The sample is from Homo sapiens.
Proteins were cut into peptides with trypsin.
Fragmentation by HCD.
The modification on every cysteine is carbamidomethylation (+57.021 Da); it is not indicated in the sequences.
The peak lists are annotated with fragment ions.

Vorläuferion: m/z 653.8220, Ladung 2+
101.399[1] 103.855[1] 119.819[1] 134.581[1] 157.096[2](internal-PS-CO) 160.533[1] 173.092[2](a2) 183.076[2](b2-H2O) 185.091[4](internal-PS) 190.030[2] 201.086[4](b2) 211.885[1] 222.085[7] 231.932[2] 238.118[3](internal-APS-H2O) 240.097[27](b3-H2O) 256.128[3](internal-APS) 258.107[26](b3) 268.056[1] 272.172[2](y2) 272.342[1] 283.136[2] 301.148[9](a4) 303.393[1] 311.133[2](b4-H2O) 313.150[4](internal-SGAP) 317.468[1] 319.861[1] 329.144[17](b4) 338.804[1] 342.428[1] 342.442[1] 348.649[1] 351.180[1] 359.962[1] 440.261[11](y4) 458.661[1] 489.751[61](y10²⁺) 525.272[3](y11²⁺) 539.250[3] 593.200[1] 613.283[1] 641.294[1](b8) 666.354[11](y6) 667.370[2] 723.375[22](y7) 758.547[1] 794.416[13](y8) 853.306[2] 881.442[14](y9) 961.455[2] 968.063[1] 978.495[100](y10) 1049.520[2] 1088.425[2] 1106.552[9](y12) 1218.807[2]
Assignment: [+42.0106]-ASGAPSAGPEPAPR
Assignment confidence: confident, 99%
Modified residues: acetylation on the N-terminus; Molecular formula: C55H87N17O20; Calculated mass: 1305.6313 Da; Precursor error: -1.4 ppm; Intensity explained: 86%; Protein match: Perilipin-1 (PLIN1, O60240); Species: Homo sapiens; Measured neutral mass: 1305.629 Da